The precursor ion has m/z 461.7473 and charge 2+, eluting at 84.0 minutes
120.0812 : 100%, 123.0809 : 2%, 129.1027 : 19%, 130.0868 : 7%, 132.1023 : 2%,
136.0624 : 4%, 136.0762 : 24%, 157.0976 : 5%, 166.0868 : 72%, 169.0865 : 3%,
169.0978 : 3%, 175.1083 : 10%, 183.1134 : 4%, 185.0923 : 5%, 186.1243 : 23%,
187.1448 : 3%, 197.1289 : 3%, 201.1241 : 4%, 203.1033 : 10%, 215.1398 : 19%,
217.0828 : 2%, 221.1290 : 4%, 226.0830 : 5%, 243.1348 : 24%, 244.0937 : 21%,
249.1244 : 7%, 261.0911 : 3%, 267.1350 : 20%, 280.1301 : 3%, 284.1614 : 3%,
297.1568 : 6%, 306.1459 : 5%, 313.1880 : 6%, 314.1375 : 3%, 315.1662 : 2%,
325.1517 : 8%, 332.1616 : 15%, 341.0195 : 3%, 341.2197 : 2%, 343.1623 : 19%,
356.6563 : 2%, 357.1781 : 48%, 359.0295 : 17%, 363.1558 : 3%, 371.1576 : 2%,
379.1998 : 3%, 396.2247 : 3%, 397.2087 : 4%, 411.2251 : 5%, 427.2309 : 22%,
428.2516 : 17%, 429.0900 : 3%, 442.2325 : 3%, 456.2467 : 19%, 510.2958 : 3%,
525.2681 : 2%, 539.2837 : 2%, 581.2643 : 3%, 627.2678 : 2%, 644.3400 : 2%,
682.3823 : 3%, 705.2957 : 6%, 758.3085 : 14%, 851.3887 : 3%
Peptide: IENVVTTF
How sure: 0.95
Modified residues: none | Chemical formula: C42H67N9O14 | Calculated mass: 921.4807 Da | Error: -0.8 ppm | Explained intensity: 63% | Backbone bonds with an ion: 5 of 7 | Protein: Laminin subunit beta-1 (LAMB1, P07942) | Residues: 96-103 | Protein's organism: Homo sapiens | Precursor neutral mass: 921.480 Da
Fragment matches: 166.09 is y1, 267.14 is y2, 243.13 is b2, 357.18 is b3, 456.25 is b4, 249.12 is y2-H2O, 215.14 is a2, 428.25 is a4, 175.11 is int. TT-CO, 183.11 is int. VT-H2O, 185.09 is int. TT-H2O, 201.12 is int. VT, 203.10 is int. TT, 226.08 is int. EN-H2O, 244.09 is int. EN, 313.19 is int. NVV, 325.15 is int. ENV-H2O, 343.16 is int. ENV, 442.23 is int. ENVV, 120.08 is immonium F

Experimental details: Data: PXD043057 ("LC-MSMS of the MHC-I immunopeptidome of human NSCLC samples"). Organism: Homo sapiens. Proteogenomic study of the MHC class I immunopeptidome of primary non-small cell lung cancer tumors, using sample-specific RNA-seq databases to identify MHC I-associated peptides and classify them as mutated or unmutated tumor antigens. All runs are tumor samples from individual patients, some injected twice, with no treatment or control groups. Sample conditions: material: lung tumor tissue; clinical group: non-small cell lung carcinoma; extract: MHC class I immunoprecipitation (W6/32), eluted peptides. Note that the peptides were measured with no protease digestion. The spectra were recorded on orbitrap.